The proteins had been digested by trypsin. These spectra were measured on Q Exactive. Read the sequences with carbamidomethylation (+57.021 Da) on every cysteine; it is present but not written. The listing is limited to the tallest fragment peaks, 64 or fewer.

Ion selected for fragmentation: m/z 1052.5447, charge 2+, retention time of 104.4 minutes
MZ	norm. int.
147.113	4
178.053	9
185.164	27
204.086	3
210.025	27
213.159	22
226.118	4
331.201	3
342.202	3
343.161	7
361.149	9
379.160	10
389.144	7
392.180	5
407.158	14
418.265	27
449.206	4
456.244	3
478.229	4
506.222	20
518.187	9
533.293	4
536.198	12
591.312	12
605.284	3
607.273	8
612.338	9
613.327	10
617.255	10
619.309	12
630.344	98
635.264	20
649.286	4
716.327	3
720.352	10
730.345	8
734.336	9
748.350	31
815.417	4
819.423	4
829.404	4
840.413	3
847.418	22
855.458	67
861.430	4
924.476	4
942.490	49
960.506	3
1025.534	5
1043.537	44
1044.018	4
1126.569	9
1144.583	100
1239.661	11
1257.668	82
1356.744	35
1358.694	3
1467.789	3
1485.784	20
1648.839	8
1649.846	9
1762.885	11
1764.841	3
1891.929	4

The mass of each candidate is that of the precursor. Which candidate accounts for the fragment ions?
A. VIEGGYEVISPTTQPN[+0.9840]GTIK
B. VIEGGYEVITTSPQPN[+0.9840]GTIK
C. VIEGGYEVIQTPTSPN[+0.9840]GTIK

Which one? B, VIEGGYEVITTSPQPN[+0.9840]GTIK. Looking at matched b and y ions, we get 18 for A, 21 for B and 18 for C.

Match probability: 99%
Ion assignments:
y1	147.113
a2	185.164
b2	213.159
PQ internal	226.118
b3	342.202
YEV internal	392.180
EGGY internal	407.158
y4	418.265
GYEV internal	449.206
b5	456.244
y5	533.293
a6	591.312
y6-H2O	612.338
b6	619.309
y6	630.344
a7	720.352
b7-H2O	730.345
b7	748.350
a8	819.423
b8-H2O	829.404
b8	847.418
y8	855.458
y9-H2O	924.476
y9	942.490
b9	960.506
y10-H2O	1025.534
y10	1043.537
y11-H2O	1126.569
y11	1144.583
y12-H2O	1239.661
y12	1257.668
y13	1356.744
y14	1485.784
y15	1648.839
y15 iso1	1649.846
y17	1762.885
y18	1891.929